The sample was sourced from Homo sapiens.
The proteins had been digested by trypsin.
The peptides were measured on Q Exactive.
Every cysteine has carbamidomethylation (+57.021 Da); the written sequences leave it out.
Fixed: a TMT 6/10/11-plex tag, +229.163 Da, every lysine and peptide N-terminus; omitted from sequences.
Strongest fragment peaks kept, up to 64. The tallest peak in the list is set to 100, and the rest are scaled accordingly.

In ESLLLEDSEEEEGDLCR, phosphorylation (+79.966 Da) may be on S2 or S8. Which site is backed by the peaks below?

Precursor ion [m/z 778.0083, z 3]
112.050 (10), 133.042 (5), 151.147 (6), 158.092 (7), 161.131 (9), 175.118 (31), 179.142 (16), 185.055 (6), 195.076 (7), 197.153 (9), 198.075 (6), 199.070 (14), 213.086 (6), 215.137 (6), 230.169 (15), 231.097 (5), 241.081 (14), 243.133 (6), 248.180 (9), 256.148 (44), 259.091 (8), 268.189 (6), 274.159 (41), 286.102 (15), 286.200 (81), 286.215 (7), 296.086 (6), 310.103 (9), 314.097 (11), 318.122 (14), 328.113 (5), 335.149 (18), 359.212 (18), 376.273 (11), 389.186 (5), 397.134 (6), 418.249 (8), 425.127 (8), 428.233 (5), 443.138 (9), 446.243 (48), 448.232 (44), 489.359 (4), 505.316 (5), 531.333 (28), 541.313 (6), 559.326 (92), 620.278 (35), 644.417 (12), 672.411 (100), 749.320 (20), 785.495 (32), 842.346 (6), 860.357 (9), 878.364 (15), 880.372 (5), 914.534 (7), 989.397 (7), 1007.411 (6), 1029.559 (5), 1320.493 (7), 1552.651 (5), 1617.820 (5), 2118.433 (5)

Checked against b2 at 446.243, b3 at 559.326 and b4 at 672.411: S8 fits, no fit for S2. With the modification at S8, the peptide reads ESLLLEDS(+79.97)EEEEGDLCR.

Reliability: very strong, 99%
Identified fragments: {"175.118": "y1", "335.149": "y2", "448.232": "y3", "620.278": "y5", "749.320": "y6", "878.364": "y7", "1007.411": "y8", "359.212": "b1", "446.243": "b2", "559.326": "b3", "672.411": "b4", "785.495": "b5", "914.534": "b6", "1029.559": "b7", "158.092": "y1-17", "318.122": "y2-17", "860.357": "y7-18", "989.397": "y8-18", "1320.493": "y11-98", "428.233": "b2-18", "541.313": "b3-18", "418.249": "a2", "531.333": "a3", "644.417": "a4", "215.137": "LE-28 internal", "231.097": "EE-28 internal", "241.081": "EE-18 internal", "243.133": "LE internal", "259.091": "EE internal", "133.042": "immonium C(cam)", "230.169": "cleaved tag"}